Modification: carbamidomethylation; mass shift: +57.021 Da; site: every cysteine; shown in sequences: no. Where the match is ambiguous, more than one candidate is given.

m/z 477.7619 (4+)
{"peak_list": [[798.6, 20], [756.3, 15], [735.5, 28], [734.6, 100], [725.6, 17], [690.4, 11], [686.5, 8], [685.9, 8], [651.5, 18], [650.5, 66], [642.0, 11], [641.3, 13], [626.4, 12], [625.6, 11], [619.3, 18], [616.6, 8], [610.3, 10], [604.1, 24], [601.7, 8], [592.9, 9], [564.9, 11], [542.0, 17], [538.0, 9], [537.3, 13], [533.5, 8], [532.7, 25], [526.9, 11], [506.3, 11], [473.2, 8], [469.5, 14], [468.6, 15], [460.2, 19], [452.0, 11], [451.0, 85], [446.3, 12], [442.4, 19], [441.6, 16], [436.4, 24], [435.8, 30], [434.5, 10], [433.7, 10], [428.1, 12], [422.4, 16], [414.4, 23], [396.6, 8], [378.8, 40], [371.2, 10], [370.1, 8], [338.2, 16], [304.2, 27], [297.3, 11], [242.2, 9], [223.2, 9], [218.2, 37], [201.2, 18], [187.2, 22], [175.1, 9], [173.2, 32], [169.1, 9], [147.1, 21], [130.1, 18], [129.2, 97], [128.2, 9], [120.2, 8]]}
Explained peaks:
175.1,y1
304.2,y2
626.4,y5
734.6,y13 2+
129.2,b2 2+
370.1,b3
690.4,b13 2+
Assignment: QKLASALLAEQEPQPER, 55%; other, 45%

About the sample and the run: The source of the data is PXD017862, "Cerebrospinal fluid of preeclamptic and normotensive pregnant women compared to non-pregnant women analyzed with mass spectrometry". Sample origin: Homo sapiens. Conditions of this sample: material: cerebrospinal fluid; clinical group: non-pregnant. The digesting enzyme was trypsin. These are HCD spectra acquired on Orbitrap Fusion Lumos. Fragment masses are of low resolution, good to about 0.5 m/z.